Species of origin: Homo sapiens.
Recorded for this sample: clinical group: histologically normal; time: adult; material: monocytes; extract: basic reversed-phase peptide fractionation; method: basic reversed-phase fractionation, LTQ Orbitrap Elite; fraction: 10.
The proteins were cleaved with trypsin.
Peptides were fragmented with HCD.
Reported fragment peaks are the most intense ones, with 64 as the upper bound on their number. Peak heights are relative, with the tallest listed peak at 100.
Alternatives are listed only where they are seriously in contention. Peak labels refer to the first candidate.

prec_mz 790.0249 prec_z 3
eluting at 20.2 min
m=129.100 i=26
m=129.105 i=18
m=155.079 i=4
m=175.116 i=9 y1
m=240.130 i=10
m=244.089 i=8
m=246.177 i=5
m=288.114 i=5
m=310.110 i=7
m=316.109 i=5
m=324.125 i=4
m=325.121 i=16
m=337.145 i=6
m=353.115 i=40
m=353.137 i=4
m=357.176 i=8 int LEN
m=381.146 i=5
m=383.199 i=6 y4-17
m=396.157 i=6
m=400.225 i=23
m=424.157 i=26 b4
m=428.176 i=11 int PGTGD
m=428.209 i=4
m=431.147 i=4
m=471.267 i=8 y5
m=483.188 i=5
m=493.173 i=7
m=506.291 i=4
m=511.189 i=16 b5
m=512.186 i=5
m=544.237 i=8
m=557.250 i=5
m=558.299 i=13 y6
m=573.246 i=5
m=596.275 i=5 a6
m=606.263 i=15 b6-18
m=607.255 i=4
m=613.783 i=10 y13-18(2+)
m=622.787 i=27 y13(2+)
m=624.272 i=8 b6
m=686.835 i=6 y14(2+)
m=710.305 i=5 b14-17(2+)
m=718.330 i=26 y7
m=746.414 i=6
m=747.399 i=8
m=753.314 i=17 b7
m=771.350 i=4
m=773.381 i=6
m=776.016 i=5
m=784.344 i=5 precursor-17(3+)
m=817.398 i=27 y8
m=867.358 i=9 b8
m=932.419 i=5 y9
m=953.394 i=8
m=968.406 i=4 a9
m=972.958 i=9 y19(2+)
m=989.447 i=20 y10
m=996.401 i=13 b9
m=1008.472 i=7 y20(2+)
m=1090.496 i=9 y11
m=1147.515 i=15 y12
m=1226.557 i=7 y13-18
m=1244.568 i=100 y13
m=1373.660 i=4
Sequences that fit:
  (carb)-GDHASLENEKPGTGDVC(cam)SAPAGR	secure, 99%
PTMs: carbamylation on the N-terminus and carbamidomethylation on C17; Formula: C94H150N32O38S; Calculated mass: 2367.0510 Da; Precursor error: +0.8 ppm; Explained intensity: 61%; Bonds covered: 17 of 22; Protein: Raftlin (RFTN1, Q14699); Residues: 195-217; Measured neutral mass: 2367.053 Da; Stretches of unproven order: G1-H3, A19-G22